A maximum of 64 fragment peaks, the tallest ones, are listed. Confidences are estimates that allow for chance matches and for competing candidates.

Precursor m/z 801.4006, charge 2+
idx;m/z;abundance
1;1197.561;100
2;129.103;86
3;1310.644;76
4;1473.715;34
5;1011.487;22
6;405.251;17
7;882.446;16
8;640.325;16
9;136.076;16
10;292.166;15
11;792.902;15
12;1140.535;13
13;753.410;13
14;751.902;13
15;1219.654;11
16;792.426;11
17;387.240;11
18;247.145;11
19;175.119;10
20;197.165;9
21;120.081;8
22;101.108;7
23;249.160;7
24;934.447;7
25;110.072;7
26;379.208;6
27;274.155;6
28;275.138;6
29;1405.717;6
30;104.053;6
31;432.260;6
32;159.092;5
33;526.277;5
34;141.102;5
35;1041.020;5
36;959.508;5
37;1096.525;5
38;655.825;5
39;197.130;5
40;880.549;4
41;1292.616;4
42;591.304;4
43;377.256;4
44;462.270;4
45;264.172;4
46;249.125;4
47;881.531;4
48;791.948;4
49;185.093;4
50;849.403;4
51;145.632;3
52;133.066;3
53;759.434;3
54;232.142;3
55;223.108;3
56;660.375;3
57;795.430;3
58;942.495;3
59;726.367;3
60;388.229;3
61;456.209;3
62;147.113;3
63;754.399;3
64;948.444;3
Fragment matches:
175.119  y1 +R
232.142  y2 +G
379.208  y3 +F
526.277  y4 +F
640.325  y5 +N
753.410  y6 +I
882.446  y7 +E
1011.487  y8 +E
1140.535  y9 +E
1197.561  y10 +G
1310.644  y11 +I
655.825  y11^2
1473.715  y12 +Y
292.166  b2 +KY
405.251  b3 +I
462.270  b4 +G
591.304  b5 +E
849.403  b7 +EE
1292.616  y11-H2O
274.155  b2-H2O
275.138  b2-NH3
387.240  b3-H2O
388.229  b3-NH3
101.108  a1
264.172  a2
377.256  a3
792.902  p-NH3^2
120.081  imm F
136.076  imm Y
Matches:
1. KYIGEEEINFFGR: highly likely, 90%
Chemical formula: C74H108N18O22
Explained intensity: 63%
Cleavages seen: 12 of 12
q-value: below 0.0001
From protein: DUF8196 domain-containing protein (SAMN02745219_01599, A0A1M6FYQ0)
Residues: 160-172
Observed mass: 1600.787 Da

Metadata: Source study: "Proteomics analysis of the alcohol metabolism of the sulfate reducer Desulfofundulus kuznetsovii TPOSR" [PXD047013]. Derived from Desulfofundulus sp. TPOSR. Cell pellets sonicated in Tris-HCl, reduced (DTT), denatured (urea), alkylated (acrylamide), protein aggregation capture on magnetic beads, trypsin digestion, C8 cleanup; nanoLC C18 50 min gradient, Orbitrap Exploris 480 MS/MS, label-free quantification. Conditions of this sample: strain: TPOSR (DSM 110707); genome: GCF_011393055.1; material: cells; treatment: lactate (20 mM) as electron donor; time: mid-exponential phase. Protease used: trypsin. Mass spectrometer: Orbitrap Exploris 480. Fragmentation method: HCD.